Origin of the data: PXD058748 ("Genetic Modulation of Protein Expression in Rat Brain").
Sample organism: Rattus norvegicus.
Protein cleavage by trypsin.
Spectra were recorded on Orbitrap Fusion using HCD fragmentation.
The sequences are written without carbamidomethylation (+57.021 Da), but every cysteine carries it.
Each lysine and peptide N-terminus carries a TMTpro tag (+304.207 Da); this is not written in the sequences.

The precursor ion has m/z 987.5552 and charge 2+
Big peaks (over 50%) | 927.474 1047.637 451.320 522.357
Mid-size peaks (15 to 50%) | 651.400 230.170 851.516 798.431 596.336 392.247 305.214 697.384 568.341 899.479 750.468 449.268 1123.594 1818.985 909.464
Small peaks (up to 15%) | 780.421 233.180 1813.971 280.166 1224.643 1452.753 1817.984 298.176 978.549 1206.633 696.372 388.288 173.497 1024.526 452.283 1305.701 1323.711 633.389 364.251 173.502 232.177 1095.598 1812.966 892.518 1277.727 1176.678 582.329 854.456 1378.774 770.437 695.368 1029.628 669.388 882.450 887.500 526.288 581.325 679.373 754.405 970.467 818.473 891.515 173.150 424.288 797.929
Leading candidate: SGFTTEPVTVEAK
Confidence: 0.99
Modifications: only the fixed ones | Formula: C76[13C]14H146N16[15N]4O28 | Calculated mass: 1973.0967 Da | Neutral mass: 1973.096 Da | Residues the ladder does not order: none
Marked peaks: internal PVT-H2O = 280.166 | internal PVT = 298.176 | whole tag = 305.214 | a1 = 364.251 | b1 = 392.247 | b2 = 449.268 | y1 = 451.320 | y2 = 522.357 | internal PVTVE = 526.288 | a3 = 568.341 | b3 = 596.336 | y3-H2O = 633.389 | y3 = 651.400 | a4 = 669.388 | b4-H2O = 679.373 | b4 = 697.384 | y4 = 750.468 | a5 = 770.437 | b5-H2O = 780.421 | b5 = 798.431 | y5 = 851.516 | a6 = 899.479 | b6-H2O = 909.464 | b6 = 927.474 | prec-H2O(2+) = 978.549 | b7 = 1024.526 | y7-H2O = 1029.628 | y7 = 1047.637 | a8 = 1095.598 | b8 = 1123.594 | y8 = 1176.678 | b9-H2O = 1206.633 | b9 = 1224.643 | y9 = 1277.727 | b10-H2O = 1305.701 | b10 = 1323.711 | y10 = 1378.774 | b11 = 1452.753